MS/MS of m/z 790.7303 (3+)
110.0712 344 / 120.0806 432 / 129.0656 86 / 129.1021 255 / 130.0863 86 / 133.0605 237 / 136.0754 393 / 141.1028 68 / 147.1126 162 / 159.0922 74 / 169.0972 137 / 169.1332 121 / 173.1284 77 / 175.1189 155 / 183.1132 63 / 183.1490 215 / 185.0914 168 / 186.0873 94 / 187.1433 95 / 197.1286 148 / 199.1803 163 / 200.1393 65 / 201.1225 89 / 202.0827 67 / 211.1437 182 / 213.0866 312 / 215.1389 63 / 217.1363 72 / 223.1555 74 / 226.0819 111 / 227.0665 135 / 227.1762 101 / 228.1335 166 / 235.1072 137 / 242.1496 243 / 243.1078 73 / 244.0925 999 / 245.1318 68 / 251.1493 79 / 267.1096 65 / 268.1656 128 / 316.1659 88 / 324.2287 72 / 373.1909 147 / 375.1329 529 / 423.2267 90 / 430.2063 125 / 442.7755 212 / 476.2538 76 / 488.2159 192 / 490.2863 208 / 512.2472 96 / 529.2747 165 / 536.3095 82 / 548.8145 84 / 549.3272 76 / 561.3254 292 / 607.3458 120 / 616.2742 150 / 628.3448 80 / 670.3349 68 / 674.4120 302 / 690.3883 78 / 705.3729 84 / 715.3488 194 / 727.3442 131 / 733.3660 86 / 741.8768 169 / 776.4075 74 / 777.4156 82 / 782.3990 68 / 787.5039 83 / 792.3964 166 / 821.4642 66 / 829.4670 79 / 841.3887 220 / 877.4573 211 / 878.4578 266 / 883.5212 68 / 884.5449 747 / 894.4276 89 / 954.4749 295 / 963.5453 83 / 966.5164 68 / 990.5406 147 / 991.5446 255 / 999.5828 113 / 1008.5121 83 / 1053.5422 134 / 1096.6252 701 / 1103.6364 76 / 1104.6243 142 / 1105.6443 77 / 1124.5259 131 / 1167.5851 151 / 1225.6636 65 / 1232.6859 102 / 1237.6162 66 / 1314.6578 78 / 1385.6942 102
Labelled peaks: b2 at 244.09, y8 at 884.54, y10 at 1096.63, b3 at 375.13, y6 at 674.41, y5 at 561.33, y1-H2O at 129.10, y8^2+ at 442.78, y4 at 490.29, b6 at 715.35, b4 at 488.22, y1 at 147.11, b5 at 616.27, QML internal at 373.19, b2-NH3 at 227.07, PDPLLA internal at 607.35, b2-H2O at 226.08, PDPL internal at 423.23, y1-NH3 at 130.09, y10^2+ at 548.81, PDPLL internal at 536.31, PLL internal at 324.23, y11 at 1225.66
Interpretation: DQMLQVQNSTEPDPLLATLEK, 0.99
Elemental formula: C101H168N26O37S | Mass error: -4.0 ppm | Intensity explained: 37% | Bonds covered: 12 of 20 | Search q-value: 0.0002 | Protein match: Serine/threonine-protein phosphatase 6 regulatory subunit 3 (Ppp6r3, Q922D4) | Protein's organism: Mus musculus | Neutral mass: 2369.169 Da | Residues the ladder does not order: D1-Q2, Q7-T10, P12-D13, P14-L15, T18-E20

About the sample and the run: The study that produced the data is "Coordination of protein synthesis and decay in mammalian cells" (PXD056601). The specimen is from Mus musculus. The digesting enzyme was trypsin. Acquisition details: instrument Orbitrap Exploris 480, fragmentation HCD.